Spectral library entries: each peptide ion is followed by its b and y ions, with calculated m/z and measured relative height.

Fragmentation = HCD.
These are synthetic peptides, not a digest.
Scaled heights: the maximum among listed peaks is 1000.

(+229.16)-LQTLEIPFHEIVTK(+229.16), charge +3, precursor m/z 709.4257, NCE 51
343.254 -> I=500 b1
376.276 -> I=350 y1
471.313 -> I=690 b2
477.323 -> I=450 y2
572.361 -> I=920 b3
576.392 -> I=260 y3
685.445 -> I=550 b4
689.476 -> I=130 y4
814.487 -> I=1000 b5
818.518 -> I=60 y5
927.571 -> I=160 b6
1024.624 -> I=10 b7
1171.692 -> I=10 b8

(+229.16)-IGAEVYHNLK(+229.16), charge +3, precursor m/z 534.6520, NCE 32
343.254 -> I=30 b1
370.734 -> I=590 y4^2
376.276 -> I=480 y1
452.266 -> I=110 y5^2
471.313 -> I=40 b3
489.360 -> I=520 y2
500.277 -> I=390 b7^2
501.800 -> I=70 y6^2
557.298 -> I=400 b8^2
600.355 -> I=490 b4
603.403 -> I=1000 y3
613.840 -> I=110 b9^2
630.351 -> I=90 y9^2
699.424 -> I=720 b5
740.462 -> I=260 y4
862.487 -> I=730 b6
903.525 -> I=50 y5

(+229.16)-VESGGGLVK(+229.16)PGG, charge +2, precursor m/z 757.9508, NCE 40
230.114 -> I=280 y3
329.239 -> I=700 b1
458.281 -> I=640 b2
545.313 -> I=240 b3
587.371 -> I=630 y4
602.335 -> I=170 b4
643.398 -> I=460 b9^2
659.356 -> I=190 b5
686.440 -> I=90 y5
716.378 -> I=890 b6
720.435 -> I=20 b11^2
799.524 -> I=30 y6
829.462 -> I=1000 b7
856.545 -> I=30 y7
913.567 -> I=30 y8
928.530 -> I=530 b8
970.588 -> I=40 y9
1057.620 -> I=90 y10
1186.663 -> I=50 y11

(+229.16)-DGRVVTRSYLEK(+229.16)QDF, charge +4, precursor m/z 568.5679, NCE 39
166.086 -> I=290 y1
279.664 -> I=300 b3^2
281.113 -> I=80 y2
329.198 -> I=40 b4^2
338.540 -> I=120 b7^3
345.197 -> I=1000 b1
367.551 -> I=40 b8^3
378.732 -> I=20 b5^2
402.219 -> I=50 b2
421.905 -> I=30 b9^3
429.256 -> I=30 b6^2
459.600 -> I=20 b10^3
502.614 -> I=100 b11^3
507.306 -> I=40 b7^2
558.320 -> I=40 b3
621.700 -> I=70 b12^3
632.354 -> I=40 b9^2
643.025 -> I=530 y14^3
753.417 -> I=140 b11^2
766.430 -> I=110 y4
807.938 -> I=50 y11^2
857.472 -> I=70 y12^2
895.472 -> I=70 y5
1008.556 -> I=30 y6

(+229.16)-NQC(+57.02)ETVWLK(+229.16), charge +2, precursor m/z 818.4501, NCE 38
344.213 -> I=550 b1
376.276 -> I=1000 y1
472.272 -> I=340 b2
489.360 -> I=620 y2
632.302 -> I=190 b3
675.439 -> I=770 y3
761.345 -> I=440 b4
774.508 -> I=170 y4
862.393 -> I=710 b5
875.555 -> I=210 y5
961.461 -> I=650 b6
1004.598 -> I=60 y6
1147.540 -> I=250 b7
1164.628 -> I=80 y7
1260.624 -> I=100 b8

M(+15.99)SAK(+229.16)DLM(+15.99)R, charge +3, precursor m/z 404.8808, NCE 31
175.119 -> I=539 y1
218.123 -> I=62 y3^2
235.075 -> I=323 b2
275.636 -> I=31 y4^2
306.112 -> I=62 b3
322.154 -> I=723 y2
332.189 -> I=46 b4^2
389.702 -> I=46 b5^2
435.238 -> I=584 y3
454.265 -> I=938 y5^2
489.784 -> I=1000 y6^2
533.300 -> I=815 y7^2
550.265 -> I=769 y4